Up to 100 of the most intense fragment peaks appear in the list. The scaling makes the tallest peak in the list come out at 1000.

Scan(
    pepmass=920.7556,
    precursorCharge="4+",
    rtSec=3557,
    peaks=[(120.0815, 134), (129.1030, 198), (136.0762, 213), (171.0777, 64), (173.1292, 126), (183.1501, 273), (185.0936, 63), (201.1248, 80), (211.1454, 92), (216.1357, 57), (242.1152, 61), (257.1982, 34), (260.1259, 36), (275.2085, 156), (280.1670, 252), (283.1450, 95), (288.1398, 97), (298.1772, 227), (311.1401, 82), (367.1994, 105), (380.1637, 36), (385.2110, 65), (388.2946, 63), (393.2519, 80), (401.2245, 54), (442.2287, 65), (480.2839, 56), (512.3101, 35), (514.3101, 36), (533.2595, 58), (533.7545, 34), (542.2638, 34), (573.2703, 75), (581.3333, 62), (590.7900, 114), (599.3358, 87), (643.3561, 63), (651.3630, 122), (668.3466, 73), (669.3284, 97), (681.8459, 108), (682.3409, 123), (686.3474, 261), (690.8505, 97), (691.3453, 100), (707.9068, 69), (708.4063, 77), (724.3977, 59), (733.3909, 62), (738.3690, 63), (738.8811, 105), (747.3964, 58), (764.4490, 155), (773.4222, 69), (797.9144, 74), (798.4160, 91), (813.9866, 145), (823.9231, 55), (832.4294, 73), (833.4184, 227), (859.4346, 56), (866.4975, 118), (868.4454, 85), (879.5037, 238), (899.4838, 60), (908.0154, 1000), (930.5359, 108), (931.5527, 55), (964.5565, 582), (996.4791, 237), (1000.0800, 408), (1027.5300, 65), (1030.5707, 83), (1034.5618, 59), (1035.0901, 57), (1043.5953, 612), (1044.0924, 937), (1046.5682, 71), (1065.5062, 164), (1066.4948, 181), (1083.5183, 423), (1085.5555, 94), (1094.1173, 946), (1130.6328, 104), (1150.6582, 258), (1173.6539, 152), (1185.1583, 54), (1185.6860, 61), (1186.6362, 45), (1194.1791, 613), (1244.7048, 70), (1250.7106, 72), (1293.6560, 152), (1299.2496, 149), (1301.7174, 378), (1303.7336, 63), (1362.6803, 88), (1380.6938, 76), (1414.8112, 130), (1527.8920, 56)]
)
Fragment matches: 120.08 = immonium F; 129.10 = y1-H2O; 136.08 = immonium Y; 173.13 = int IS-CO; 183.15 = int PI-CO; 185.09 = int SP; 201.12 = int IS; 211.15 = int PI; 216.14 = b2; 242.12 = int TSA-H2O; 257.20 = y2-H2O; 260.13 = int TSA; 275.21 = y2; 280.17 = int SPI-H2O; 283.15 = int FY-CO; 288.14 = int GMV; 298.18 = int SPI; 311.14 = int FY; 385.21 = int SPIS; 388.29 = y3; 401.22 = int LGMV; 512.31 = int PISIT; 533.26 = b9-H2O++; 533.75 = b9-NH3++; 542.26 = b9++; 573.27 = b5; 590.79 = b10++; 651.36 = y12++; 668.35 = b6-H2O; 669.33 = b6-NH3; 681.85 = b12-H2O++; 682.34 = b12-NH3++; 686.35 = b6; 690.85 = b12++; 707.91 = y13++; 708.41 = y13++ iso1; 738.88 = b13-NH3++; 747.40 = b13++; 764.45 = y14++; 797.91 = b14++; 798.42 = b14++ iso1; 813.99 = y15++; 832.43 = b15-H2O++; 833.42 = b7; 866.50 = y25+++; 868.45 = b16-NH3++; 879.50 = y16++; 908.02 = y17++; 930.54 = y8; 964.56 = y18++; 996.48 = b8; 1000.08 = y19++; 1027.53 = b19++; 1035.09 = y20-NH3++; 1043.60 = y20++; 1044.09 = y20++ iso1; 1065.51 = b9-H2O; 1066.49 = b9-NH3; 1083.52 = b9; 1094.12 = y21++; 1150.66 = y22++; 1173.65 = y10; 1185.16 = y23-H2O++; 1194.18 = y23++; 1244.70 = y11; 1250.71 = y24++; 1293.66 = b11; 1299.25 = y25++; 1301.72 = y12; 1362.68 = b12-H2O; 1380.69 = b12; 1414.81 = y13; 1527.89 = y14
Shortlist: {"SKENNIFYSPISITSALGMVLLGAKDNTAQQIKK": 0.99}
Modifications: none; Monoisotopic mass: 3678.9655 Da; Explained intensity: 88%; Bond coverage: 24 of 33; Protein: Serpin B3 (SERPINB3, P29508); Protein positions: 22-55; Taxon: Homo sapiens; Neutral mass: 3678.993 Da; Stretches of unproven order: S1-K2, E3-N5, K25-D26, N27-Q31

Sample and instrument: Source species: Homo sapiens. Proteins were subjected to digestion with trypsin. Fragmentation mode: HCD.